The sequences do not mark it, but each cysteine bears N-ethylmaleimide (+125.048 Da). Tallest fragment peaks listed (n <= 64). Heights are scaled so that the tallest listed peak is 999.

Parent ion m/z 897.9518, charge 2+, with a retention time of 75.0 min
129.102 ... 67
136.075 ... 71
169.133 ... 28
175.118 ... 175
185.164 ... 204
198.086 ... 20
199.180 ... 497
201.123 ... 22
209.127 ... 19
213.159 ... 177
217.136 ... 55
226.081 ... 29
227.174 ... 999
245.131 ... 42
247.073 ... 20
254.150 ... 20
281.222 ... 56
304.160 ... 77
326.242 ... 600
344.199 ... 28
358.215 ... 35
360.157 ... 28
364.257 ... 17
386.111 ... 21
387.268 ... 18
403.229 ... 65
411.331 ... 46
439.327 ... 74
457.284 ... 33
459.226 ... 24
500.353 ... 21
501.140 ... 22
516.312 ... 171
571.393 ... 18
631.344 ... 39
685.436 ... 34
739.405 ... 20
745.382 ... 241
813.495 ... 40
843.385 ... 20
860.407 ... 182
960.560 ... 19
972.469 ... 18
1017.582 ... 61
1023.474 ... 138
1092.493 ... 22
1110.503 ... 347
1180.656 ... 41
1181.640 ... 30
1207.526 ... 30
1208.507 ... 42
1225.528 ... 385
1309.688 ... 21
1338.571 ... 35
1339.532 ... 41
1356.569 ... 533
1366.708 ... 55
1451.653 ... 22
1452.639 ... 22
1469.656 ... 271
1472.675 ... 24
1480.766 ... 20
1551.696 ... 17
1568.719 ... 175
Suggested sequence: IIVIMDSYDNDLVER, 99%
PTMs: none; Molecular formula: C78H127N19O27S; Error: +1.2 ppm; Intensity explained: 88%; Bond coverage: 13 of 14; Protein match: Long-chain-fatty-acid--CoA ligase 1 (Acsl1, P18163); Observed mass: 1793.889 Da
Assignments: 175.118 [y(1)], 304.160 [y(2)], 403.229 [y(3)], 516.312 [y(4)], 631.344 [y(5)], 745.382 [y(6)], 860.407 [y(7)], 1023.474 [y(8)], 1110.503 [y(9)], 1225.528 [y(10)], 1356.569 [y(11)], 1469.656 [y(12)], 1568.719 [y(13)], 227.174 [b(2)], 326.242 [b(3)], 439.327 [b(4)], 843.385 [y(7)-NH3], 1092.493 [y(9)-H2O], 1207.526 [y(10)-H2O], 1208.507 [y(10)-NH3], 1339.532 [y(11)-NH3], 1451.653 [y(12)-H2O], 1452.639 [y(12)-NH3], 1551.696 [y(13)-NH3], 199.180 [a(2)], 411.331 [a(4)], 185.164 [IV-CO internal], 213.159 [IV internal], 217.136 [IM-CO internal], 245.131 [IM internal], 247.073 [MD internal], 344.199 [VIM internal], 360.157 [IMD internal], 457.284 [IVIM internal], 459.226 [VIMD internal], 136.075 [Y immonium]

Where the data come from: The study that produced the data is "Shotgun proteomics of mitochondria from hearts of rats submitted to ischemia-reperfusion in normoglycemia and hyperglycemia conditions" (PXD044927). Organism: Rattus norvegicus. The sample: material: cardiac mitochondria; treatment: ex vivo ischemia-reperfusion; medium: hyperglycemic Krebs-Henseleit buffer. The digestion used trypsin. The spectra were recorded on Q Exactive HF.